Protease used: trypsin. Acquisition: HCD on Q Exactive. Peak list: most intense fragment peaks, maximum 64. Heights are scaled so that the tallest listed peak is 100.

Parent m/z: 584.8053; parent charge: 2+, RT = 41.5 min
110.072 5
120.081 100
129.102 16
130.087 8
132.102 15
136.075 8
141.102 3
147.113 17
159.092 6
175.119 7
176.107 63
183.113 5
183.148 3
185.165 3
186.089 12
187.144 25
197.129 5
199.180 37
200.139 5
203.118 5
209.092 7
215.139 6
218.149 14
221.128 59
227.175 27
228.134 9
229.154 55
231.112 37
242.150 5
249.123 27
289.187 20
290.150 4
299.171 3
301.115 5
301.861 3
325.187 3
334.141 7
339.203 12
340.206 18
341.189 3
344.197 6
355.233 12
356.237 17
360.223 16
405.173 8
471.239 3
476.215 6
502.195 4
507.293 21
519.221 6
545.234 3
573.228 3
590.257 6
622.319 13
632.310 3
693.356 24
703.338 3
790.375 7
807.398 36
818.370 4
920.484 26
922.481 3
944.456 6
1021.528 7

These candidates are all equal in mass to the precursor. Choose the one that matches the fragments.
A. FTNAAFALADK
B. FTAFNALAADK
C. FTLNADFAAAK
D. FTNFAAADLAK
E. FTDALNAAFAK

Candidate C. Matches (b and y ions) = 4 for A, 4 for B, 11 for C, 5 for D and 6 for E.

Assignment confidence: firm
Ions assigned:
  120.081 immonium F
  129.102 y1-18
  130.087 y1-17
  147.113 y1
  187.144 int. TL-28
  197.129 int. TL-18
  200.139 y2-18
  215.139 int. TL
  218.149 y2
  221.128 a2
  228.134 int. LN
  231.112 b2-18
  249.123 b2
  289.187 y3
  290.150 int. FAA
  299.171 int. LNA
  301.115 int. NAD
  334.141 int. ADF
  344.197 b3-18
  360.223 y4
  405.173 int. ADFA
  507.293 y5
  622.319 y6
  693.356 y7
  790.375 y8-17
  807.398 y8
  920.484 y9
  1021.528 y10